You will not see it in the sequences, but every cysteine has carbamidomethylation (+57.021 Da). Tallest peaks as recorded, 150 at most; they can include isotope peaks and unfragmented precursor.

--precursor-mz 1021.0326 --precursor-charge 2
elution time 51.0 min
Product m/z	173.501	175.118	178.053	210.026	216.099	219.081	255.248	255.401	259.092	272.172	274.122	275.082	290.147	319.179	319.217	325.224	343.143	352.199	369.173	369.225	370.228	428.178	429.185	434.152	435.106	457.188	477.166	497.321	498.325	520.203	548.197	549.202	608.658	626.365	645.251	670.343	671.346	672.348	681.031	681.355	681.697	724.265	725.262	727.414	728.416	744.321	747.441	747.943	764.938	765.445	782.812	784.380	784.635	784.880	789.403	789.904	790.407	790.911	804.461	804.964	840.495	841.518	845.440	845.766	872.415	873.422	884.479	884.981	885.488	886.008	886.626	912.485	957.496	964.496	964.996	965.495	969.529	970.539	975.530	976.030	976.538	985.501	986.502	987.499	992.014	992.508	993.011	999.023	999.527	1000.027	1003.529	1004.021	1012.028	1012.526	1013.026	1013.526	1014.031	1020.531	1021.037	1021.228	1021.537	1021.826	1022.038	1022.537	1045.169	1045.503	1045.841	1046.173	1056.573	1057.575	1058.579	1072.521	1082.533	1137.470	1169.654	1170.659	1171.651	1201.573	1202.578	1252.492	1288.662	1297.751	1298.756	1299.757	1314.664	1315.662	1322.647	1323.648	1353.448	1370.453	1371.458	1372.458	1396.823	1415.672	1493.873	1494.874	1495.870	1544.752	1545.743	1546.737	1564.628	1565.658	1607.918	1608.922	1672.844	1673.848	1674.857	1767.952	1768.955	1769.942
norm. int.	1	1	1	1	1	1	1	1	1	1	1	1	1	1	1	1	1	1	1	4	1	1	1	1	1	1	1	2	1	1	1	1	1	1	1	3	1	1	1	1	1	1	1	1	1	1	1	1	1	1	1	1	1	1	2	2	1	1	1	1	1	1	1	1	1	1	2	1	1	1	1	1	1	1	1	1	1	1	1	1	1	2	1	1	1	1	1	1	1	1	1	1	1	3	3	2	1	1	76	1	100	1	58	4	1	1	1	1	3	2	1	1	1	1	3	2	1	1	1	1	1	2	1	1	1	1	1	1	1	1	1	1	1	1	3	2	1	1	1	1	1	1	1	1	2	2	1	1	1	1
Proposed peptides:
1. LCCNPVKLSEITEKPPR - confident
Mods: only the fixed ones; Chemical formula: C87H149N25O27S2; Calculated mass: 2040.0496 Da; Intensity explained: 89%; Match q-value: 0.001; Protein match: NAD-dependent protein deacetylase sirtuin-1 (SIRT1, Q96EB6); Taxon: Homo sapiens; Residues the ladder does not order: none
Assignments:
175.118: y1
272.172: y2
274.122: b2
275.082: internal-CN
325.224: internal-PVK
352.199: y3-NH3
369.225: y3
370.228: y3 iso1
434.152: b3
497.321: y4
498.325: y4 iso1
520.203: a4
548.197: b4
549.202: b4 iso1
626.365: y5
645.251: b5
727.414: y6
728.416: y6 iso1
744.321: b6
747.441: y13(2+)
747.943: y13(2+) iso1
804.461: y14(2+)
804.964: y14(2+) iso1
840.495: y7
872.415: b7
873.422: b7 iso1
884.479: y15(2+)
884.981: y15(2+) iso1
885.488: y15(2+) iso2
964.496: y16(2+)
964.996: y16(2+) iso1
965.495: y16(2+) iso2
969.529: y8
970.539: y8 iso1
985.501: b8
986.502: b8 iso1
987.499: b8 iso2
1012.028: precursor-H2O(2+)
1012.526: precursor-NH3(2+)
1013.026: precursor-NH3(2+) iso1
1013.526: precursor-NH3(2+) iso2
1014.031: precursor-NH3(2+) iso3
1021.037: precursor(2+)
1021.537: precursor(2+) iso1
1022.038: precursor(2+) iso2
1022.537: precursor(2+) iso3
1056.573: y9
1057.575: y9 iso1
1058.579: y9 iso2
1072.521: b9
1169.654: y10
1170.659: y10 iso1
1201.573: b10
1202.578: b10 iso1
1297.751: y11
1298.756: y11 iso1
1299.757: y11 iso2
1314.664: b11
1315.662: b11 iso1
1396.823: y12
1493.873: y13
1494.874: y13 iso1
1495.870: y13 iso2
1544.752: b13
1545.743: b13 iso1
1546.737: b13 iso2
1607.918: y14
1608.922: y14 iso1
1672.844: b14
1673.848: b14 iso1
1674.857: b14 iso2
1767.952: y15
1768.955: y15 iso1

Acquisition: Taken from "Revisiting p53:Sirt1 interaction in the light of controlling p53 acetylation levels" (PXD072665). Source organism: Homo sapiens. Sample conditions: material: recombinant acetylated p53 with Sirt1; genotype: p53 wild type (tetrameric), acetylated by p300; treatment: Sirt1 deacetylation with NAD+; time: 0 min after Sirt1 addition; extract: ArgC digest. Fragmented by HCD.